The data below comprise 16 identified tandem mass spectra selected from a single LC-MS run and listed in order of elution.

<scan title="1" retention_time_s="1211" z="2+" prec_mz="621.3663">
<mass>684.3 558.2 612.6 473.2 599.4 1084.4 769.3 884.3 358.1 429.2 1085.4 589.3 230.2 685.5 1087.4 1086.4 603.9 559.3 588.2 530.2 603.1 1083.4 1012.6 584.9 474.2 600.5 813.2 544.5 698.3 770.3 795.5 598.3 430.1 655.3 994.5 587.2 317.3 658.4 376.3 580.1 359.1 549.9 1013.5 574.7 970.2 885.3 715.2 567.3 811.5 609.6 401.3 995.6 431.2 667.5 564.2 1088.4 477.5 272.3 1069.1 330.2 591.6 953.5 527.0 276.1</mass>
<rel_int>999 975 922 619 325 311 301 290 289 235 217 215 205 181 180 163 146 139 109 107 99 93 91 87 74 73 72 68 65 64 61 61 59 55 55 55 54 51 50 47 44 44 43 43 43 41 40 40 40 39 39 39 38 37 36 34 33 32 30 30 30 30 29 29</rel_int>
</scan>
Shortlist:
  [TMT6plex]-QAEPNPK[TMT6plex]	0.99
Matched peaks: 684.3 (y4), 558.2 (b3), 612.6 (precursor-H2O²⁺), 473.2 (y2), 769.3 (b5), 884.3 (y6), 358.1 (b1), 429.2 (b2), 685.5 (y4 13C), 559.3 (b3 13C), 530.2 (a3), 474.2 (y2 13C), 770.3 (b5 13C), 430.1 (b2 13C), 655.3 (b4), 587.2 (y3), 376.3 (y1), 885.3 (y6 13C), 401.3 (a2), 330.2 (a1)

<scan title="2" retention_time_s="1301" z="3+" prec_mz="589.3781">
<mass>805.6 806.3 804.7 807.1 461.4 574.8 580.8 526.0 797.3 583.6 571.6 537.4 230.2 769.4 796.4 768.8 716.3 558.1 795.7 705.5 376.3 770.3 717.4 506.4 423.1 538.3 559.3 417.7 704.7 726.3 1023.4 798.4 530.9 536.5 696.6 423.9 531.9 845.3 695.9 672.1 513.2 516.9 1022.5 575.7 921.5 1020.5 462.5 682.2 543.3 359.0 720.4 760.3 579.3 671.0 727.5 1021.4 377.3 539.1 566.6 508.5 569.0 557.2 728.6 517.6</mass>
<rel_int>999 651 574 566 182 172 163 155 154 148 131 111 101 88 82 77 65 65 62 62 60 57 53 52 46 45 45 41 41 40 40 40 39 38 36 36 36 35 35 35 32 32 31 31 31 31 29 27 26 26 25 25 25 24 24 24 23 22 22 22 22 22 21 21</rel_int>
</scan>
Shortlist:
  [TMT6plex]-K[TMT6plex]EESTK[TMT6plex]K[TMT6plex]	0.90
Matched peaks: 461.4 (y4²⁺), 526.0 (y5²⁺), 583.6 (precursor-H2O³⁺), 376.3 (y1), 921.5 (y4)

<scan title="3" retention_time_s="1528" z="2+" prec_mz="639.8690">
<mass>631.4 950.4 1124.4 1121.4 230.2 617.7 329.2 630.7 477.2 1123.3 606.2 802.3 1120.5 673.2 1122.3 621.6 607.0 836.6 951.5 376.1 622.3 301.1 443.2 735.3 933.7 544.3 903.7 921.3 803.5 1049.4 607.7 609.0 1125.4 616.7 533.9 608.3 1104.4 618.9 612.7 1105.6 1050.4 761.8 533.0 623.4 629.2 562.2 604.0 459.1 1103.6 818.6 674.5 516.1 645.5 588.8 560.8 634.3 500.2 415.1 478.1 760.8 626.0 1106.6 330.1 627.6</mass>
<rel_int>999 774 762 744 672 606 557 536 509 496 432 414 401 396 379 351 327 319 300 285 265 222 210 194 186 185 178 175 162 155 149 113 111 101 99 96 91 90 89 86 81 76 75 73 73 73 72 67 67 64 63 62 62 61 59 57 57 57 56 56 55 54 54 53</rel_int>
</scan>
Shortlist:
  [TMT6plex]-VNTEETK[TMT6plex]	0.99
Matched peaks: 950.4 (y6), 329.2 (b1), 630.7 (precursor-H2O²⁺), 477.2 (y2), 606.2 (y3), 802.3 (b5), 673.2 (b4), 951.5 (y6 13C), 376.1 (y1), 301.1 (a1), 443.2 (b2), 735.3 (y4), 544.3 (b3), 803.5 (b5 13C), 459.1 (y2-H2O), 516.1 (a3), 415.1 (a2), 478.1 (y2 13C)

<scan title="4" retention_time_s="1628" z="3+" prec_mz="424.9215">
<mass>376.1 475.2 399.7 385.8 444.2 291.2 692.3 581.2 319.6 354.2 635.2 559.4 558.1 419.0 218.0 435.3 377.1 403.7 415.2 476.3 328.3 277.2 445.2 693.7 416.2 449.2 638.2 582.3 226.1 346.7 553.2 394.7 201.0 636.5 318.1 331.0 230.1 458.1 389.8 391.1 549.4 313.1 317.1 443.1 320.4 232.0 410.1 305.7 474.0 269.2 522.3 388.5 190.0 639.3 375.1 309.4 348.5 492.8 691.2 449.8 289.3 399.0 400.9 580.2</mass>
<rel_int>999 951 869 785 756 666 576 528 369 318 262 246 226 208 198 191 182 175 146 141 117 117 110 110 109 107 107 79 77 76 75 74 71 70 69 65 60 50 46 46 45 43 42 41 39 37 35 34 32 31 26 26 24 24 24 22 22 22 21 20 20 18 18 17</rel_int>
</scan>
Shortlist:
  [TMT6plex]-TIHGC[Carbamidomethyl]VK[TMT6plex]	0.99
Matched peaks: 376.1 (y1), 475.2 (y2), 399.7 (b5²⁺), 444.2 (b2), 291.2 (b3²⁺), 692.3 (y4), 581.2 (b3), 319.6 (b4²⁺), 635.2 (y3), 419.0 (precursor-H2O³⁺), 377.1 (y1 13C), 415.2 (y5²⁺), 476.3 (y2 13C), 277.2 (y5³⁺), 445.2 (b2 13C), 449.2 (b6²⁺), 638.2 (b4), 582.3 (b3 13C), 346.7 (y4²⁺), 553.2 (a3), 331.0 (b1), 639.3 (b4 13C)

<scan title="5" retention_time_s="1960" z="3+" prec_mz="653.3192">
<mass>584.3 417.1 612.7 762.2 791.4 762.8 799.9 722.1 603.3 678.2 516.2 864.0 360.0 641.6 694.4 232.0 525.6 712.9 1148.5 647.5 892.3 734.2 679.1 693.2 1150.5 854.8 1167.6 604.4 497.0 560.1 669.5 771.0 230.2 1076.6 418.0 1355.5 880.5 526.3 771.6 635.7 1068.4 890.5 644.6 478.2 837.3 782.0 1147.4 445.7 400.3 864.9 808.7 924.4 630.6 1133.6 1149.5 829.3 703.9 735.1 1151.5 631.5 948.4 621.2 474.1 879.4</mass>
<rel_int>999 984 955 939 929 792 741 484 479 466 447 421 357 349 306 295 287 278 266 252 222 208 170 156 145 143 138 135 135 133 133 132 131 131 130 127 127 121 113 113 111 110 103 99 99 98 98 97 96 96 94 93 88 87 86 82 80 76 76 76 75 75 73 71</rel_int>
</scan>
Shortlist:
  [TMT6plex]-ATSSSSSSSGVGMSVGQGR	0.99
Matched peaks: 584.3 (b11²⁺), 417.1 (y4), 612.7 (b12²⁺), 791.4 (y8), 799.9 (b16²⁺), 722.1 (b14²⁺), 603.3 (y6), 678.2 (b13²⁺), 516.2 (y5), 864.0 (b17²⁺), 360.0 (y3), 232.0 (y2), 712.9 (b14-H2O²⁺), 647.5 (precursor-H2O³⁺), 892.3 (b18²⁺), 734.2 (y7), 854.8 (b17-H2O²⁺), 1167.6 (b11), 604.4 (y6 13C), 418.0 (y4 13C), 1355.5 (b13), 771.6 (b15²⁺), 1068.4 (b10), 837.3 (b7), 445.7 (y9²⁺), 924.4 (b8), 829.3 (y18²⁺), 735.1 (y7 13C), 474.1 (y10²⁺)

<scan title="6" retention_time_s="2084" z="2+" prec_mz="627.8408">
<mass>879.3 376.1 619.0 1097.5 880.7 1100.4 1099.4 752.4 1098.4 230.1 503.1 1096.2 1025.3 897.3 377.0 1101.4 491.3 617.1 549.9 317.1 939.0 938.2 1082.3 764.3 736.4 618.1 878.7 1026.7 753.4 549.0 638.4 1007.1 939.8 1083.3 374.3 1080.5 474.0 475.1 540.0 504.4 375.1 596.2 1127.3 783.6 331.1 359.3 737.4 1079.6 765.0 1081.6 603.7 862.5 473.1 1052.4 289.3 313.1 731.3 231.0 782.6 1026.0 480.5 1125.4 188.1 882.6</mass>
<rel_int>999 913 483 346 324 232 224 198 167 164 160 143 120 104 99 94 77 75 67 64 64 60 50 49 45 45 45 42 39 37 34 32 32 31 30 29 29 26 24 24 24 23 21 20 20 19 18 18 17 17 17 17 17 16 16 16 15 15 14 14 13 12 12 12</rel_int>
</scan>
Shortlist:
  [TMT6plex]-SGENFDK[TMT6plex]	0.98
Matched peaks: 879.3 (b6), 376.1 (y1), 619.0 (precursor-H2O²⁺), 752.4 (y4), 503.1 (b3), 377.0 (y1 13C), 491.3 (y2), 617.1 (b4), 317.1 (b1), 938.2 (y6), 764.3 (b5), 753.4 (y4 13C), 638.4 (y3), 374.3 (b2)

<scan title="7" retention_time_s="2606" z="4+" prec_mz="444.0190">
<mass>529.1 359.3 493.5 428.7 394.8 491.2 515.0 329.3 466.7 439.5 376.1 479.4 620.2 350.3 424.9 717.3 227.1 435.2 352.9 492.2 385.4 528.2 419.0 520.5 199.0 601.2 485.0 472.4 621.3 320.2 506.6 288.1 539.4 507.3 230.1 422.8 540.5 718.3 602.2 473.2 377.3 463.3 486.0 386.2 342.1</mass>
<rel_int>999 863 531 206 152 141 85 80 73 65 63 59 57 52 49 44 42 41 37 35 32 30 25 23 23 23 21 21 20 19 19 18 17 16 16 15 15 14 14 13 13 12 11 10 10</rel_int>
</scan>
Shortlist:
  [TMT6plex]-RHLLVHAPEDK[TMT6plex]	0.99
Matched peaks: 529.1 (b7²⁺), 359.3 (y4²⁺ or y1-NH3), 493.5 (b6²⁺), 428.7 (b9³⁺), 394.8 (y5²⁺), 491.2 (y2), 329.3 (b6³⁺), 376.1 (y1), 620.2 (y3), 424.9 (b5²⁺), 717.3 (y4), 492.2 (y2 13C), 621.3 (y3 13C), 718.3 (y4 13C), 377.3 (y1 13C)

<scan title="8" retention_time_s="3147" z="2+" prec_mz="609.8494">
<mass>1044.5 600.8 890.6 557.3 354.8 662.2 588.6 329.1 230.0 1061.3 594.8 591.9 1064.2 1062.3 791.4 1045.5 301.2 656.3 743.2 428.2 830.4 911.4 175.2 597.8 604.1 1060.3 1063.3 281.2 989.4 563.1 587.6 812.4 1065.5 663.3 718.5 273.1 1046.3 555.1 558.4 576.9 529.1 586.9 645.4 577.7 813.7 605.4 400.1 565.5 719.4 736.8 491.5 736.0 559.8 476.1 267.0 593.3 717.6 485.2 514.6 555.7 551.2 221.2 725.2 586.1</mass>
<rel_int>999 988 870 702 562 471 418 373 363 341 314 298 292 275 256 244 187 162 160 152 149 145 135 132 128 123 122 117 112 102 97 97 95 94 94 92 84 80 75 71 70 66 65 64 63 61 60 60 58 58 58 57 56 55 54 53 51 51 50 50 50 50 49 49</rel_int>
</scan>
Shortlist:
  [TMT6plex]-VVEVSSVDR	0.99
Matched peaks: 1044.5 (b8), 600.8 (precursor-H2O²⁺), 890.6 (y8), 557.3 (b3), 662.2 (y6), 329.1 (b1), 791.4 (y7), 1045.5 (b8 13C), 301.2 (a1), 656.3 (b4), 743.2 (b5), 428.2 (b2), 830.4 (b6), 911.4 (b7-H2O), 175.2 (y1), 563.1 (y5), 812.4 (b6-H2O), 663.3 (y6 13C), 273.1 (y2-NH3 or y5-H2O²⁺), 558.4 (b3 13C), 645.4 (y6-NH3), 476.1 (y4), 725.2 (b5-H2O)

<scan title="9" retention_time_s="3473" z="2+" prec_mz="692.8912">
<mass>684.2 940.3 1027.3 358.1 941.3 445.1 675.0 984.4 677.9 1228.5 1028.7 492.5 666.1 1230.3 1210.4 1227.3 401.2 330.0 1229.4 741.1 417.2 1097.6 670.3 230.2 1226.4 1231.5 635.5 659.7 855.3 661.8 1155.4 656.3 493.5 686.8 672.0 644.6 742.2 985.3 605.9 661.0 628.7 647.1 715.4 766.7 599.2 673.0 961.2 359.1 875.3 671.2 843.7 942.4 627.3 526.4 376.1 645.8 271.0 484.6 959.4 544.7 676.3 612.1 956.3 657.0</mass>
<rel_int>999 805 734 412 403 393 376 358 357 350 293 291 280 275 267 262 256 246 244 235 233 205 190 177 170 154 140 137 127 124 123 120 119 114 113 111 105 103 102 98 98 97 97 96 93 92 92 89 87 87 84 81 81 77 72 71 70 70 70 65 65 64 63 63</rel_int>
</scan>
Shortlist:
  [TMT6plex]-QSPGAANELLR	0.99
Matched peaks: 684.2 (precursor-H2O²⁺), 940.3 (y9), 1027.3 (y10), 358.1 (b1), 941.3 (y9 13C), 445.1 (b2), 984.4 (b8), 1210.4 (b10), 401.2 (y3), 330.0 (a1), 741.1 (b6), 417.2 (a2), 1097.6 (b9), 670.3 (b5), 855.3 (b7), 742.2 (b6 13C), 985.3 (b8 13C), 715.4 (y6), 599.2 (b4), 359.1 (b1 13C), 671.2 (b5 13C), 271.0 (y2-NH3), 956.3 (a8)

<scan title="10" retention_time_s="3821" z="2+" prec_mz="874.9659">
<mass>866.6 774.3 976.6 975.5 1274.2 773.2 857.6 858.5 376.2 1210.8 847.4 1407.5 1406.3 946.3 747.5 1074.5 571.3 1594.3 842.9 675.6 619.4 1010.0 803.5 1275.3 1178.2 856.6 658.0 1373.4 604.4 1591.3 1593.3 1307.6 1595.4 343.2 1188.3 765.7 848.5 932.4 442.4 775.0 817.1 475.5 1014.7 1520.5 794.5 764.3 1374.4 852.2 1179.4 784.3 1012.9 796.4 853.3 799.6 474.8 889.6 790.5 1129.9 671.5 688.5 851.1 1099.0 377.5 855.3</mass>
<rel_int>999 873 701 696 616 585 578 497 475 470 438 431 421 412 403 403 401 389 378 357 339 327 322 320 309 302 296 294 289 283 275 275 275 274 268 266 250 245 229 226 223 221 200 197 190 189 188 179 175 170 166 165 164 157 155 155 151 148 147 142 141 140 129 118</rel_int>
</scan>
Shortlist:
  [TMT6plex]-LGC[Carbamidomethyl]QEEGAAEVK[TMT6plex]	0.99
Matched peaks: 376.2 (y1), 1406.3 (y11), 946.3 (b6), 1074.5 (b8), 675.6 (y10²⁺ or y4), 803.5 (y6), 1373.4 (b11), 604.4 (y3), 343.2 (b1), 932.4 (y7), 817.1 (b5), 475.5 (y2), 1374.4 (b11 13C), 688.5 (b4)

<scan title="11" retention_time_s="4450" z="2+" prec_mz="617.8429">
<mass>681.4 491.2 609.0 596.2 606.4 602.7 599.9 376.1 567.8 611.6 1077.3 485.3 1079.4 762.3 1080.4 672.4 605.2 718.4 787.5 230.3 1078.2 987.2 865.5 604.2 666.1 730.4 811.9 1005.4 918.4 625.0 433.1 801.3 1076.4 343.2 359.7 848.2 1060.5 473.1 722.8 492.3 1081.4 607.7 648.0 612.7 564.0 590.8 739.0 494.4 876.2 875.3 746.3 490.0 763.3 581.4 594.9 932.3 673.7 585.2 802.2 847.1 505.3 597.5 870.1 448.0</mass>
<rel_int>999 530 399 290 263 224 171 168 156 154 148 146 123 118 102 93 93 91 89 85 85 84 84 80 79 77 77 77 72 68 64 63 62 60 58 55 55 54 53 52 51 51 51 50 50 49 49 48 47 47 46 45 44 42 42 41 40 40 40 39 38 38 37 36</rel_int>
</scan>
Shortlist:
  [TMT6plex]-SMSLNIGGAR	0.90
Matched peaks: 609.0 (precursor-H2O²⁺), 762.3 (b5), 787.5 (y8), 918.4 (y9), 343.2 (y4-NH3), 1060.5 (b9), 763.3 (b5 13C)

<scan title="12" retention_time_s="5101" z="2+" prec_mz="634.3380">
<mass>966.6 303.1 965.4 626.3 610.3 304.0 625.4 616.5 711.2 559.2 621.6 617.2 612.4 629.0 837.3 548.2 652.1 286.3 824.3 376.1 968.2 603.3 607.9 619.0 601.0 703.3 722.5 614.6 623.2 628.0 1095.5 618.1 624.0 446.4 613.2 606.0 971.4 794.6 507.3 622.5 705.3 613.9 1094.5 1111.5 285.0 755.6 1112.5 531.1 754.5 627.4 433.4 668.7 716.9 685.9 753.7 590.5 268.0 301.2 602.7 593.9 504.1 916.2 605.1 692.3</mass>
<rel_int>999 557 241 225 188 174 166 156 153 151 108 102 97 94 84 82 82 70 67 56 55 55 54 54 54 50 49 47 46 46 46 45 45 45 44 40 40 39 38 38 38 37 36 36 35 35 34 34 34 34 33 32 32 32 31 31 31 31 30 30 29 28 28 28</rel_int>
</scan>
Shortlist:
  [TMT6plex]-AMALSFDQR	0.90
Matched peaks: 303.1 (y2), 965.4 (b7), 626.3 (precursor-NH3²⁺), 625.4 (precursor-H2O²⁺), 616.5 (b4), 548.2 (y4-NH3), 652.1 (y5), 703.3 (b5), 285.0 (y2-H2O), 301.2 (b1)

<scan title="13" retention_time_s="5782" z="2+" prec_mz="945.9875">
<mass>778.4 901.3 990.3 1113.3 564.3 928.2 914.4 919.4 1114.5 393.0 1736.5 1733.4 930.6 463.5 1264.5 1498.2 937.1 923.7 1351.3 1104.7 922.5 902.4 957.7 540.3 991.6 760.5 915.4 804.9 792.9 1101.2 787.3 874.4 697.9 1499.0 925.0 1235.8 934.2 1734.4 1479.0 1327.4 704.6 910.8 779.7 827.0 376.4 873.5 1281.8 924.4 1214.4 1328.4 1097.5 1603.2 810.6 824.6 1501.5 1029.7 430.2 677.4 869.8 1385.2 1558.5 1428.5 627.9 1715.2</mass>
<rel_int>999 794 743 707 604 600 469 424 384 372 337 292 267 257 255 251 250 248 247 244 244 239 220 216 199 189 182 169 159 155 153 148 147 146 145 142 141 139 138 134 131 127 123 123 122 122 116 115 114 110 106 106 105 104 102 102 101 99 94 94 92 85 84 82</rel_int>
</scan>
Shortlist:
  [TMT6plex]-YFSC[Carbamidomethyl]NPDTITSK[TMT6plex]	0.99
Matched peaks: 778.4 (y5), 901.3 (b5), 990.3 (y7), 1113.3 (b7), 564.3 (y3), 393.0 (b1), 1264.5 (y9), 937.1 (precursor-H2O²⁺), 1104.7 (y8), 902.4 (b5 13C), 540.3 (b2), 760.5 (y5-H2O), 787.3 (b4), 1327.4 (b9), 376.4 (y1), 1214.4 (b8), 1328.4 (b9 13C), 677.4 (y4), 1428.5 (b10)

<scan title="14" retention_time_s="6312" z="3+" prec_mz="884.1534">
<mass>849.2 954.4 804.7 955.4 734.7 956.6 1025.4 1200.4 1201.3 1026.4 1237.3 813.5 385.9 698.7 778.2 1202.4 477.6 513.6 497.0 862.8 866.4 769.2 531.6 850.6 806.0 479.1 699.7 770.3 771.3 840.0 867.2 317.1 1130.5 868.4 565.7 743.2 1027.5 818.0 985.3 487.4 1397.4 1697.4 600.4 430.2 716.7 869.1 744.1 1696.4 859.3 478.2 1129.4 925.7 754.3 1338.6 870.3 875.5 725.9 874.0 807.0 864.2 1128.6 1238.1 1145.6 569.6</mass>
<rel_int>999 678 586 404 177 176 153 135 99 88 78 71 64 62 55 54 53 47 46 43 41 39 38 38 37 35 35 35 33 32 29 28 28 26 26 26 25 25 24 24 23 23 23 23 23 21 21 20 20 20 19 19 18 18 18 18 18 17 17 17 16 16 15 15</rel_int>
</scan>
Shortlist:
  [TMT6plex]-DAAGTAQVDAAPVASAAPSPPVTK[TMT6plex]	0.90
Matched peaks: 849.2 (b17²⁺), 954.4 (y7), 804.7 (b16-H2O²⁺), 955.4 (y7 13C), 734.7 (b14²⁺), 1025.4 (y8), 1200.4 (b11), 1201.3 (b11 13C), 1026.4 (y8 13C), 813.5 (b16²⁺), 385.9 (y5²⁺), 698.7 (b13²⁺), 840.0 (b17-H2O²⁺), 317.1 (a1), 1129.4 (b10)

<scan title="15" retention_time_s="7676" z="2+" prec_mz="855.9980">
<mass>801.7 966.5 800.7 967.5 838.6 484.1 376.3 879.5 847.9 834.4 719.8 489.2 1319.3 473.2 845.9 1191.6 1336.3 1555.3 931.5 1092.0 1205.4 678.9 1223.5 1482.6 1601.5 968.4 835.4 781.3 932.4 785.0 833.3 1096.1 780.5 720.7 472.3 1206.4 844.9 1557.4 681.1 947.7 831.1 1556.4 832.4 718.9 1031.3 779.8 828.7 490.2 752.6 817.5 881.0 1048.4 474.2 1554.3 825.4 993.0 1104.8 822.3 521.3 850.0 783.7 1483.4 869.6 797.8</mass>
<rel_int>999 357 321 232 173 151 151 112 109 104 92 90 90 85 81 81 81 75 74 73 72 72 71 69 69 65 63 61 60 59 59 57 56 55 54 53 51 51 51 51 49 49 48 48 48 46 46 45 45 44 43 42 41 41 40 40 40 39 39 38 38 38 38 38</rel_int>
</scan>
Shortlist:
  [TMT6plex]-YQC[Carbamidomethyl]VVLTEIK[TMT6plex]	0.90
Matched peaks: 376.3 (y1), 879.5 (b5), 847.9 (precursor-NH3²⁺), 719.8 (y4), 489.2 (y2), 780.5 (b4), 720.7 (y4 13C), 472.3 (y2-NH3), 832.4 (y5), 752.6 (a4), 521.3 (b2)

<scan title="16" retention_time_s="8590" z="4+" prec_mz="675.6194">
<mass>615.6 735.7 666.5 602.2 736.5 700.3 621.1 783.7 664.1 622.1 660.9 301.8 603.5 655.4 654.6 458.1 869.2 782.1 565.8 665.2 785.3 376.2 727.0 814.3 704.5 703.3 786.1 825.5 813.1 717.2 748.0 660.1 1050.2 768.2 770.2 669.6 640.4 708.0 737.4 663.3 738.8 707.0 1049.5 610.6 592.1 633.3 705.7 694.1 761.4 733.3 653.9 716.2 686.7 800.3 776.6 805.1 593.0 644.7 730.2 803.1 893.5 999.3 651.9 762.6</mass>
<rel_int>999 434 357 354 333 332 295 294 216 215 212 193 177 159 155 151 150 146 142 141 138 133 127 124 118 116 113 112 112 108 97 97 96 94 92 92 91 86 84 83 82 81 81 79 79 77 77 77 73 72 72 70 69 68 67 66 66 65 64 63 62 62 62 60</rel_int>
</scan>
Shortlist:
  [TMT6plex]-SLEGEVASQVPNTLNEVTPEK[TMT6plex]	0.90
Matched peaks: 615.6 (b10²⁺), 735.7 (y11²⁺), 602.2 (y3), 664.1 (b11²⁺), 301.8 (y3²⁺), 785.3 (y12²⁺ or y5-NH3), 376.2 (y1), 703.3 (y4), 1049.5 (b18²⁺), 776.6 (y12-H2O²⁺), 999.3 (b17²⁺)

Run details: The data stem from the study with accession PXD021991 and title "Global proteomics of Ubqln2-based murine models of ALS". Organisms in this study: Homo sapiens and Mus musculus. Experimental condition: material: hippocampus; tmt channels: Ubqln2 knockout and wild type littermates mixed; method: TMT10-plex SPS-MS3, Orbitrap Fusion; fraction: 11. For digestion, trypsin was used. The fragments were produced by CID. Fragments were measured at unit resolution, so match them within 0.5 m/z.